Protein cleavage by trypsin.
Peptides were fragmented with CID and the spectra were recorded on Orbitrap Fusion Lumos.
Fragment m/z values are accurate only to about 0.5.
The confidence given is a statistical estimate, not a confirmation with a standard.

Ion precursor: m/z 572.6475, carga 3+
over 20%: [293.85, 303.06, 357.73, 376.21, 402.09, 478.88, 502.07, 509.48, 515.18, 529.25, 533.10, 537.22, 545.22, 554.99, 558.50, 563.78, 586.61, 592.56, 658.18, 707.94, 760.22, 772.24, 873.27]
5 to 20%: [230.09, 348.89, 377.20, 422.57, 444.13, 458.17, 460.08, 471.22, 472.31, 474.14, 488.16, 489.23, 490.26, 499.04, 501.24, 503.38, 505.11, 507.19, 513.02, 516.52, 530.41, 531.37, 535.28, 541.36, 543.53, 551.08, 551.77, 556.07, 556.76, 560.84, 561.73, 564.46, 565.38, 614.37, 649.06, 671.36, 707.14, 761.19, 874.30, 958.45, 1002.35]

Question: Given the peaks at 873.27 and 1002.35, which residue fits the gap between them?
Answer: The spacing comes out at 129.08. That corresponds to glutamate (E), residue mass 129.04.

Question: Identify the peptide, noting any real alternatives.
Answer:
  (+42.01)-MEVMNLIEQPIK(+229.16) (almost certain, 99%)

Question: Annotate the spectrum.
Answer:
y3++ 293.85
b2 303.06
y4++ 357.73
y1 376.21
y1 13C 377.20
b3 402.09
y2-NH3 472.31
y6++ 478.88
y2 489.23
b8++ 502.07
a4 505.11
b4-H2O 515.18
b4 533.10
y7++ 535.28
y8++ 592.56
b10++ 614.37
y9++ 658.18
b6 760.22
b6 13C 761.19
y11++ 772.24
b7 873.27
b8 1002.35

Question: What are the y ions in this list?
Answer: y1, y2, y3, y4, y6, y7, y8, y9 and y11.

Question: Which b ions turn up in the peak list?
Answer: b2, b3, b4, b6, b7, b8 and b10.

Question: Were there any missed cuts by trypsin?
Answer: No, none.

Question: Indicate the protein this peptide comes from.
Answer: Junction plakoglobin (Jup, Q8WNW3), residues 1 to 12 (other genes whose proteins hold it: 5).